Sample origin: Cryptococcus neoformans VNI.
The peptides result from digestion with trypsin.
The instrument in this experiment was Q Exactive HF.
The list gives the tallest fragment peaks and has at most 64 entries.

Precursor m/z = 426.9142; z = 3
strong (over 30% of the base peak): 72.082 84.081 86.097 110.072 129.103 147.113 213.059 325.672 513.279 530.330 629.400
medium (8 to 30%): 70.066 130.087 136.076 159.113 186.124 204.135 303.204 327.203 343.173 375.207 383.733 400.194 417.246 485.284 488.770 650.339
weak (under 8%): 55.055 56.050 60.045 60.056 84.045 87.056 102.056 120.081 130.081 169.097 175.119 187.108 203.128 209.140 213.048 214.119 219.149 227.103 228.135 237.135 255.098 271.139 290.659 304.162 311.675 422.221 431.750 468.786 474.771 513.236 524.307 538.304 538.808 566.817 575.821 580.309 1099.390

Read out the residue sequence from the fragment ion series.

The precursor appears at m/z 426.9142 with charge 3+; its neutral mass is 1277.721 Da.

We read the y series from the C-terminus, starting from water plus a proton (19.018):
y1 147.113: +128.095 = K
y2 204.135: +57.022 = G
y3 303.204: +99.069 = V
y4 417.246: +114.042 = N
y5 530.330: +113.084 = L/I
y6 629.400: +99.070 = V
Delta (MH+ - last y): 649.33 = a gap (residues unknown)

Reading the b ions from the N-terminus, with a proton (1.007) as the start:
b? 343.173: +342.166 = perhaps R + W (order unknown)
b? 400.194: +57.021 = G
b? 513.279: +113.085 = L/I
b? 650.339: +137.060 = H

Together the steps give {342.166}GLHVLNVGK, with each open stretch written as its mass. L = Leu or Ile.

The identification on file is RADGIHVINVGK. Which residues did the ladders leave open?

342.166 = RAD (calculated 342.165)
Calculated mass 1277.720 Da; observed 1277.721 Da.

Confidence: very high, 99%
Peaks accounted for:
| m/z | ion |
|---|---|
| 72.08 | imm. V |
| 84.08 | imm. K-17 |
| 86.10 | imm. L/I |
| 87.06 | imm. N |
| 110.07 | imm. H |
| 129.10 | y1-18 |
| 130.09 | y1-17 |
| 147.11 | y1 |
| 186.12 | y2-18 |
| 187.11 | y2-17 |
| 204.14 | y2 |
| 209.14 | HV-28 internal |
| 214.12 | NV internal |
| 228.14 | IN internal |
| 237.14 | HV internal |
| 271.14 | NVG internal |
| 303.20 | y3 |
| 325.67 | b6(2+) |
| 327.20 | VIN internal |
| 343.17 | b3 |
| 375.21 | b7(2+) |
| 383.73 | y7(2+) |
| 400.19 | b4 |
| 417.25 | y4 |
| 431.75 | b8(2+) |
| 468.79 | y9(2+) |
| 485.28 | a5 |
| 488.77 | b9(2+) |
| 513.28 | b5 |
| 530.33 | y5 |
| 538.30 | b10(2+) |
| 538.81 | b10(2+) 13C |
| 566.82 | b11(2+) |
| 629.40 | y6 |
| 650.34 | b6 |